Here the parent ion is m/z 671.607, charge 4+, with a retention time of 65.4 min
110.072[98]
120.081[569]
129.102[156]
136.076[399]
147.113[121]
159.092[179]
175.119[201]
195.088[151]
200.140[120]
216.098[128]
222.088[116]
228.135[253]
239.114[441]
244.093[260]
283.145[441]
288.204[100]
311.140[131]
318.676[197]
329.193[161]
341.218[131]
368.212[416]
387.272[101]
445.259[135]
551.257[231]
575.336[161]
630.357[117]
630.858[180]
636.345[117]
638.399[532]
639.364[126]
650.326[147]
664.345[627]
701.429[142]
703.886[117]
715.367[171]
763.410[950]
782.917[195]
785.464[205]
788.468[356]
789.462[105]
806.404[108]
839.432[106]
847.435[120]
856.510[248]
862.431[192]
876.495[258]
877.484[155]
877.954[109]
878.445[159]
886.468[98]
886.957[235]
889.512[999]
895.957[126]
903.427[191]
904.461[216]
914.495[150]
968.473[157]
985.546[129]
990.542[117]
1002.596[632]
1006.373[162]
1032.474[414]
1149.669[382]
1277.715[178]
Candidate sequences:
1) LGEHNIVINEGTEQFITSEK[+57.0215]VIR, probability 0.40
2) LGEHNIVINEGTEQFITSE[+57.0215]KVIR, probability 0.35
Observed mass: 2682.399 Da
Peaks accounted for under the best match:
110.072[98] [imm. H]
120.081[569] [imm. F]
129.102[156] [?]
136.076[399] [?]
147.113[121] [?]
159.092[179] [?]
175.119[201] [y(1)]
195.088[151] [?]
200.140[120] [int. NI-CO]
216.098[128] [int. NE-CO]
222.088[116] [?]
228.135[253] [int. NI]
239.114[441] [?]
244.093[260] [int. NE]
283.145[441] [?]
288.204[100] [y(2)]
311.140[131] [?]
318.676[197] [?]
329.193[161] [?]
341.218[131] [?]
368.212[416] [?]
387.272[101] [y(3)]
445.259[135] [y(7)^2]
551.257[231] [b(5)]
575.336[161] [y(9)^2]
630.357[117] [y(10)-H2O^2]
630.858[180] [y(10)-NH3^2]
636.345[117] [a(6)]
638.399[532] [?]
639.364[126] [y(10)^2]
650.326[147] [?]
664.345[627] [b(6)]
701.429[142] [y(5)]
703.886[117] [y(11)^2]
715.367[171] [?]
763.410[950] [b(7)]
782.917[195] [y(13)^2]
785.464[205] [?]
788.468[356] [y(6)]
789.462[105] [?]
806.404[108] [?]
839.432[106] [?]
847.435[120] [y(14)^2]
856.510[248] [?]
862.431[192] [?]
876.495[258] [b(8)]
877.484[155] [?]
877.954[109] [?]
878.445[159] [?]
886.468[98] [?]
886.957[235] [?]
889.512[999] [y(7)]
895.957[126] [y(15)-NH3^2]
903.427[191] [?]
904.461[216] [y(15)^2]
914.495[150] [?]
968.473[157] [?]
985.546[129] [?]
990.542[117] [b(9)]
1002.596[632] [y(8)]
1006.373[162] [?]
1032.474[414] [?]
1149.669[382] [y(9)]
1277.715[178] [y(10)]

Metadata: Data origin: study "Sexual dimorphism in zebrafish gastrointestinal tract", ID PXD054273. Material from Danio rerio was analysed. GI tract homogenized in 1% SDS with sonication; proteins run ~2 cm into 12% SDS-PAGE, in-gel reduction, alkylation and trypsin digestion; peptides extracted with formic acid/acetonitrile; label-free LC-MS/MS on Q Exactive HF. The sample: material: gastrointestinal tract. Cleaved with trypsin. Instrument: Q Exactive HF; fragmentation: HCD.